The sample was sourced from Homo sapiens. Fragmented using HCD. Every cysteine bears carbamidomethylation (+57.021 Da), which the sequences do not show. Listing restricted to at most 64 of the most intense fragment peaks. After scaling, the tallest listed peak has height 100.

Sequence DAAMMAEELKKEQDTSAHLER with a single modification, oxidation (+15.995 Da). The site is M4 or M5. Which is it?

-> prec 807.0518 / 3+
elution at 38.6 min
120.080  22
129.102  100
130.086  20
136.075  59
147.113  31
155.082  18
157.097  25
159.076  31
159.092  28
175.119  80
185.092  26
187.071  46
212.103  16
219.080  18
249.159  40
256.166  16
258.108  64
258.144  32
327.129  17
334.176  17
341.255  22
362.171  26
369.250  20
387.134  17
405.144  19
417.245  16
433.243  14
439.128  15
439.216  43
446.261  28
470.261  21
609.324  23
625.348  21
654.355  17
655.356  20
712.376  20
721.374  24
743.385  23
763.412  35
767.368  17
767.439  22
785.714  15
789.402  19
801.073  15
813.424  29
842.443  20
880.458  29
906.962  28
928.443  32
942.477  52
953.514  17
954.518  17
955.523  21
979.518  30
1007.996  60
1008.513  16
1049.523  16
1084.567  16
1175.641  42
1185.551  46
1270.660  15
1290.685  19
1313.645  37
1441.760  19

The site that agrees with b4 at 405.144 and y17++ at 1007.996 is M4 and not M5. The modification sits at M4, so the peptide is DAAM[Oxidation]MAEELKKEQDTSAHLER.

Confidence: 99%
Fragment ions:
175.119	y1
258.108	b3
1007.996	y17++
942.477	y16++
187.071	b2
1185.551	y10
1313.645	y11
928.443	y8
159.076	a2
813.424	y7
906.962	y15++
721.374	y12++
625.348	y5
842.443	y14++
712.376	y6
405.144	b4
1441.760	y12
387.134	b4-H2O
417.245	y3
785.714	precursor-CH4SO+++